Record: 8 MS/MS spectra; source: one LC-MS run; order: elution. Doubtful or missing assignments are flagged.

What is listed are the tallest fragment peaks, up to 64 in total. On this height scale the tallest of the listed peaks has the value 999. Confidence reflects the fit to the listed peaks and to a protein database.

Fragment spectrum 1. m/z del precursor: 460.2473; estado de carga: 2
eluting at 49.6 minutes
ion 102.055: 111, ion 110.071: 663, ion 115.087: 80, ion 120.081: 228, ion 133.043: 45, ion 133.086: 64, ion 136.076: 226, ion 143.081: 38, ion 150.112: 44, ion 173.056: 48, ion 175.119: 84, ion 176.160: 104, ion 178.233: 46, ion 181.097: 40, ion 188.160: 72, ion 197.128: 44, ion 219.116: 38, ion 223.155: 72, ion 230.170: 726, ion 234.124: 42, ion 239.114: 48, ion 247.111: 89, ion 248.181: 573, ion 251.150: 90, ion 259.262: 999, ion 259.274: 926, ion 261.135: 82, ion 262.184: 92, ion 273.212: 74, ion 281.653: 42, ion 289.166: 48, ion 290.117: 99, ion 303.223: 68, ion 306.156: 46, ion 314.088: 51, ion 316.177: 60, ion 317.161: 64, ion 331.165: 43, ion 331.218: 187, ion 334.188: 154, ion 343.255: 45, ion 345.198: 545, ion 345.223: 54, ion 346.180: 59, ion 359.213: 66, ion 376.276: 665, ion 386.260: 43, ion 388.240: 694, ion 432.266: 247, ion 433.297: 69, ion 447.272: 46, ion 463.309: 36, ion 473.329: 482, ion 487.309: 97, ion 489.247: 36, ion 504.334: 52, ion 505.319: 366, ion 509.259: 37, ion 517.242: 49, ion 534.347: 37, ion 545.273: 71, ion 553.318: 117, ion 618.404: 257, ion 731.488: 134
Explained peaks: nothing assigned
Ranking: none found

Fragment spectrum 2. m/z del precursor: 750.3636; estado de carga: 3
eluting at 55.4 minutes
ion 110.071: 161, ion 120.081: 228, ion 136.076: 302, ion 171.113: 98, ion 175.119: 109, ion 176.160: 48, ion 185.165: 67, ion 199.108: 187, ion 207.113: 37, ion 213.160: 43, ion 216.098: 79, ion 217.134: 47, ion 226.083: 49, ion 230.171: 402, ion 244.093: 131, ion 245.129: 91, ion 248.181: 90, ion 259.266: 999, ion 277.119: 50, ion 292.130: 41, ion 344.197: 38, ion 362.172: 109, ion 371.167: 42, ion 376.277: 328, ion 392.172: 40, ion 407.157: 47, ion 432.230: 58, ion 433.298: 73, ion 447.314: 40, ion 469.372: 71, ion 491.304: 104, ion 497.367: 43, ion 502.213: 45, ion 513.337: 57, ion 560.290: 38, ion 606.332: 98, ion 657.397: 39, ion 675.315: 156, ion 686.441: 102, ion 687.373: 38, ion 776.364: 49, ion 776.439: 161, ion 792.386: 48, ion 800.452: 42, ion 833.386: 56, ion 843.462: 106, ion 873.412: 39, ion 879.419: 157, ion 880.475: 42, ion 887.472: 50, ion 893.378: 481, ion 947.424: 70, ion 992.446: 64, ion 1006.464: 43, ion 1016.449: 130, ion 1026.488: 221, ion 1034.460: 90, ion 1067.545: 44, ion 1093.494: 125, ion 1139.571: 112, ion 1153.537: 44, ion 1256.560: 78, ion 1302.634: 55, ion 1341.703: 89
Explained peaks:
imm F 120.081
imm Y 136.076
cleaved tag 230.171
y1 376.277
b2 432.230
y2 491.304
b3 560.290
y3 606.332
b4 675.315
b5 776.364
y5 776.439
b6 833.386
y6-NH3 887.472
b7 947.424
a8 1006.464
b8-H2O 1016.449
b8 1034.460
Ranking:
  (tmt)-SDQDTGNSFYQGLN(deam)DK(tmt) as its M+1 isotope [90%]
Calculated mass: 2247.0697 Da
Backbone bonds with an ion: 11 of 15
Protein's organism: Bacillus subtilis
Order taken from the database: S1-D2, F9-Q11, G12-L13

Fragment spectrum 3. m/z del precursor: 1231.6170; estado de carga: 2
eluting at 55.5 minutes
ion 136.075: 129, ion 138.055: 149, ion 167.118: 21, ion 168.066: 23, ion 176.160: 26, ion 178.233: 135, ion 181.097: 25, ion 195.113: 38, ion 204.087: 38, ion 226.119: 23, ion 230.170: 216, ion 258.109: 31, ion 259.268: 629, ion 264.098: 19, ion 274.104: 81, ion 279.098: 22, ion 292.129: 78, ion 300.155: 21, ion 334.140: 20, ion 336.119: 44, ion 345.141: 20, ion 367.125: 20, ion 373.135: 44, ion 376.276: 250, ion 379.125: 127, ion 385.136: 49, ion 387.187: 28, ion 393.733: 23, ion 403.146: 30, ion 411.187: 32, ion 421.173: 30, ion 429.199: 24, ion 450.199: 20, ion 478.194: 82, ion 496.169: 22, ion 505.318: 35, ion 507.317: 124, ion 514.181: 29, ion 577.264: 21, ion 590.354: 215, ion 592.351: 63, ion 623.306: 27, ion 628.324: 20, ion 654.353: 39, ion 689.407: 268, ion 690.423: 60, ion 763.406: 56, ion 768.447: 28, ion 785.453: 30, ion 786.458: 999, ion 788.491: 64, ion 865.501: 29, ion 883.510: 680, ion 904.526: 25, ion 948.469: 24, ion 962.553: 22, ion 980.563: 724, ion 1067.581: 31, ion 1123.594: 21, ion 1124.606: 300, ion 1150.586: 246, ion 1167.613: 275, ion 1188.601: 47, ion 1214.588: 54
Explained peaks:
imm Y 136.075
PP-CO internal 167.118
PP internal 195.113
GPA internal 226.119
cleaved tag 230.170
QE internal 258.109
ESG internal 274.104
b2 292.129
GEL internal 300.155
QES internal 345.141
y1 376.276
SGEL internal 387.187
ESGE internal 403.146
PPSE internal 411.187
b3 421.173
y2 505.318
y3 592.351
y4 689.407
y5-H2O 768.447
y5 786.458
y6-H2O 865.501
y6 883.510
y7-H2O 962.553
y7 980.563
Ranking:
  YQESGELSYTGPAVPPPPSEK(tmt) [90%]
Calculated mass: 2461.2216 Da
Backbone bonds with an ion: 9 of 20
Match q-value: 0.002
Protein's organism: Bacillus subtilis
Order taken from the database: Y1-Q2, S4-V14

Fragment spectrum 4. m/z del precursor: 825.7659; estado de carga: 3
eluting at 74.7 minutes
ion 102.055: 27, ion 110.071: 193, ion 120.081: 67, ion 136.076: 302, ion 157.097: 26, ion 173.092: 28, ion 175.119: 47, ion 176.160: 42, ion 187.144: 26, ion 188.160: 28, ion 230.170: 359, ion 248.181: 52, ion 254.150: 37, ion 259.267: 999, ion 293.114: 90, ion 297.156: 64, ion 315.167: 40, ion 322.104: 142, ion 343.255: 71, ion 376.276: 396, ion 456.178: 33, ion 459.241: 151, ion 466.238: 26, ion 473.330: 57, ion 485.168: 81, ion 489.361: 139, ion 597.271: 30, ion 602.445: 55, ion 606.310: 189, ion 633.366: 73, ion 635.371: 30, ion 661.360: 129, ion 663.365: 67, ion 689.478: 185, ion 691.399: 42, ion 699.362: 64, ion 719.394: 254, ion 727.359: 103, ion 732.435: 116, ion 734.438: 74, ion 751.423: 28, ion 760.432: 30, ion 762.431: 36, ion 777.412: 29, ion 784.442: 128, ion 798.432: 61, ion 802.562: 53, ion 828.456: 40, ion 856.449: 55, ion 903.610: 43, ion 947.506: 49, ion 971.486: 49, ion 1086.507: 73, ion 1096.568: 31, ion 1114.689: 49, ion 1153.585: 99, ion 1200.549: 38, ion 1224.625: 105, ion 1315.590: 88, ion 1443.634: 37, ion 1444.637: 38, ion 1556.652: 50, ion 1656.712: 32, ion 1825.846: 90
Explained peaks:
imm E 102.055
imm H 110.071
imm F 120.081
cleaved tag 230.170
y1 376.276
b2 459.241
y2 489.361
y3 602.445
b3 606.310
y4 689.478
a4 691.399
b4 719.394
y5 802.562
a5 828.456
b5 856.449
y6 903.610
b6 971.486
b7 1086.507
b8 1200.549
b10 1443.634
b10 M+1 1444.637
b12-NH3 1656.712
Ranking:
  (tmt)-NDFLHN(deam)DNNEETISLIK(tmt) [99%]
Calculated mass: 2474.2695 Da
Backbone bonds with an ion: 14 of 16
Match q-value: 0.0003
Protein's organism: Bacillus subtilis
Order taken from the database: N1-D2, N9-E10

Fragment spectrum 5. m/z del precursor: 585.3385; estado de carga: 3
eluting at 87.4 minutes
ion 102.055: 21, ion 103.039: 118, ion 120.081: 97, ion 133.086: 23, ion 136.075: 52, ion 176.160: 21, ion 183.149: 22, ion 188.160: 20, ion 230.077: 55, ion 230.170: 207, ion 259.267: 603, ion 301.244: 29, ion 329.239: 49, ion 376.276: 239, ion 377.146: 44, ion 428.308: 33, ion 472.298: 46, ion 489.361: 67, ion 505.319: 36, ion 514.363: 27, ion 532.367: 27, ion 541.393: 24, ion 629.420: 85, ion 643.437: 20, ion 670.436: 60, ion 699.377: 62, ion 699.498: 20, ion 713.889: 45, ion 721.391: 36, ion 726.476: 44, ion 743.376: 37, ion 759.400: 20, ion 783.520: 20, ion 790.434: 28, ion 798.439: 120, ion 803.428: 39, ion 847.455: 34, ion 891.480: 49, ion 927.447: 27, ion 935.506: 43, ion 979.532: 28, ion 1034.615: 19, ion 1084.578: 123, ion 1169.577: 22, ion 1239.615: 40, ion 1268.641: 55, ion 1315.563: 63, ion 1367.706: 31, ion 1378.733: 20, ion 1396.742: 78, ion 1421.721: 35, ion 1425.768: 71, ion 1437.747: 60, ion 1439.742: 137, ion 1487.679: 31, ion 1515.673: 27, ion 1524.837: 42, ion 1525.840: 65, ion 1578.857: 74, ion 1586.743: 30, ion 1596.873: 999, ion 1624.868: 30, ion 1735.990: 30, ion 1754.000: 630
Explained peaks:
imm E 102.055
cleaved tag 230.170
a1 301.244
b1 329.239
y1 376.276
b2 428.308
y2 505.319
b3 541.393
b4 670.436
y4 743.376
b5 783.520
y7 1084.578
b10 1378.733
y10 1425.768
p 1754.000
Ranking:
  (tmt)-VVIELVESEEK(tmt) with a sodium ion in place of a proton (+21.982 Da) (unlocalised) [40%]

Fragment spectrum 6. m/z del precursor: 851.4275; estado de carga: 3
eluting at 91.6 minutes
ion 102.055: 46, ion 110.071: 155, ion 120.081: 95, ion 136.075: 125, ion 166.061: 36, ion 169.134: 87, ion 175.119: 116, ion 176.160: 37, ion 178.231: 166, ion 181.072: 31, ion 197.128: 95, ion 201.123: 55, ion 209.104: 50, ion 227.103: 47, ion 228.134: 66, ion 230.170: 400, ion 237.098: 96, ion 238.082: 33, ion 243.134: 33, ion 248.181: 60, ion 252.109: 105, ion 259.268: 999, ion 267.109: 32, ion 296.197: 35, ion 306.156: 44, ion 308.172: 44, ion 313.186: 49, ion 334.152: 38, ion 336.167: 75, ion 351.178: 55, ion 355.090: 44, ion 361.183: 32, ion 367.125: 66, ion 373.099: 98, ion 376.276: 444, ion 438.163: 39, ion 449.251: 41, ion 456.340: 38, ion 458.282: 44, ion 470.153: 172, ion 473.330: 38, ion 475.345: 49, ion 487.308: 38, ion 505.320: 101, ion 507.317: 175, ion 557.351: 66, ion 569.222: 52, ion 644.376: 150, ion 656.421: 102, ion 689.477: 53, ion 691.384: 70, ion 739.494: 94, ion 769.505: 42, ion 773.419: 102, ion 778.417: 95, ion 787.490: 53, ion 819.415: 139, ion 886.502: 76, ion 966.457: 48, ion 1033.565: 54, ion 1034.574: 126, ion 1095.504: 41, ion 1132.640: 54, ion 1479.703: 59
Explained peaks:
imm E 102.055
imm Y 136.075
y1 175.119
cleaved tag 230.170
b5-H2O 819.415
b6 966.457
b7 1095.504
Ranking:
  (tmt)-EDVTYEEAIENIDIGGPGMLR as its M+2 isotope [50%]
  (tmt)-EC(cam)WQSIARQEADRADEK(tmt) as its M+2 isotope [15%]

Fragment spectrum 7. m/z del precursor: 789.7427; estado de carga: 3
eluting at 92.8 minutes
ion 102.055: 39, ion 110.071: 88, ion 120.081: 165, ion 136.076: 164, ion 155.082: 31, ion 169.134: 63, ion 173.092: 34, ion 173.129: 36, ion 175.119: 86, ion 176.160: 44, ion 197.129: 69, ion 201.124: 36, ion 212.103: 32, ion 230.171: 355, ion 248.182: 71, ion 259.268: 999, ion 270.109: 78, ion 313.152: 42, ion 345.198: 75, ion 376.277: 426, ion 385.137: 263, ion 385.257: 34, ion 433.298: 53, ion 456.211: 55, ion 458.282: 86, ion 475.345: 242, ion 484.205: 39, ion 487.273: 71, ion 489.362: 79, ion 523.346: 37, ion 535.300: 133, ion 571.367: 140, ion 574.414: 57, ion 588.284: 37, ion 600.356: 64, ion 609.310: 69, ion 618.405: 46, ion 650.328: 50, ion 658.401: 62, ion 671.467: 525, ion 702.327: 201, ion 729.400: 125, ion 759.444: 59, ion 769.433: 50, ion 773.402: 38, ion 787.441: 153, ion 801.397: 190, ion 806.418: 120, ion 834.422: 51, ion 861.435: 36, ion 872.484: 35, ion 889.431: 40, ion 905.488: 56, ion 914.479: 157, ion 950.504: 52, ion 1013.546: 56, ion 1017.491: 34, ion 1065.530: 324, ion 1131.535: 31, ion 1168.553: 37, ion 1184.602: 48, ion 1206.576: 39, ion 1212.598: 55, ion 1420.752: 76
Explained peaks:
imm E 102.055
imm F 120.081
y1 175.119
cleaved tag 230.171
y5 535.300
b3 588.284
y6 650.328
b4 702.327
a5 773.402
b5 801.397
y8 806.418
y9 905.488
b6 914.479
b7 1013.546
y11-H2O 1131.535
y12 1206.576
Ranking:
  (tmt)-NDENVLVFGEDVGVN(deam)GGVFR as its M+1 isotope [65%]

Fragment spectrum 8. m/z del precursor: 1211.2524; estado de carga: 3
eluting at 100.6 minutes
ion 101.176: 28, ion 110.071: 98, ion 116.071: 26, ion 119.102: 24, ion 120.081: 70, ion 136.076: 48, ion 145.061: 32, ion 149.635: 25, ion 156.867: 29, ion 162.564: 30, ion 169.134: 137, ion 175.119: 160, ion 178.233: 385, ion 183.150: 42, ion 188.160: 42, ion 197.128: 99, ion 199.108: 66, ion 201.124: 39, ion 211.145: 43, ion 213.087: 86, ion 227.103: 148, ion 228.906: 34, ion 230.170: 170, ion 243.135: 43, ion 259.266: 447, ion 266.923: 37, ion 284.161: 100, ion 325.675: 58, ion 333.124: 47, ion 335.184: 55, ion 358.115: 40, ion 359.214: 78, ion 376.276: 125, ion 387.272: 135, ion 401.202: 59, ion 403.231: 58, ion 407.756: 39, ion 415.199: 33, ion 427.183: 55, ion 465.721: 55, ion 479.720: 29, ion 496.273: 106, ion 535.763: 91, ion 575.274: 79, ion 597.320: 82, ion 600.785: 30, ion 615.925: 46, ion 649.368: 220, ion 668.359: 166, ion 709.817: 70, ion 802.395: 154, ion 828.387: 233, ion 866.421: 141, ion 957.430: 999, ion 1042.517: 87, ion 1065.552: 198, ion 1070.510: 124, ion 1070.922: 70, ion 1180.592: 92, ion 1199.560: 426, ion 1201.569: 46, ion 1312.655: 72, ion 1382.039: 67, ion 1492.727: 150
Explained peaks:
imm H 110.071
imm F 120.081
PV-CO internal 169.134
y1 175.119
LP-CO internal 183.150
PV internal 197.128
PE-CO internal 199.108
SI internal 201.124
LP internal 211.145
PD internal 213.087
PE internal 227.103
cleaved tag 230.170
EI internal 243.135
PVS internal 284.161
b4-H2O²⁺ 325.675
TAC(cam) internal 333.124
b1 359.214
y3 387.272
PDVD internal 427.183
b2 496.273
b7²⁺ 535.763
b3 597.320
y5 649.368
b4 668.359
b5 828.387
b6 957.430
a7 1042.517
y9 1065.552
b7 1070.510
y10 1180.592
b8 1199.560
b9 1312.655
Ranking:
  (tmt)-EHTAC(cam)EIELPEPVSN(deam)GFPDVDTSIDFDVLR [55%]
  (tmt)-EHTAC(cam)EIELPEPVSNGFPDVDTSIDFDVLR as its M+1 isotope [35%]
Protein's organism: Bacillus subtilis

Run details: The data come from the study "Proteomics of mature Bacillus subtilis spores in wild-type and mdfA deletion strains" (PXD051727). Species sampled: Bacillus subtilis PY79. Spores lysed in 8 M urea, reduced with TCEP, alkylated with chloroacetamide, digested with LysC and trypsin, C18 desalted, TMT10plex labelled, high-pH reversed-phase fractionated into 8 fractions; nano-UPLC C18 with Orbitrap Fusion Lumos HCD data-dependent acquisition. Recorded for this sample: strain: PY79; material: mature spores; extract: high pH reversed-phase peptide fraction; fraction: 2. Digestion: trypsin.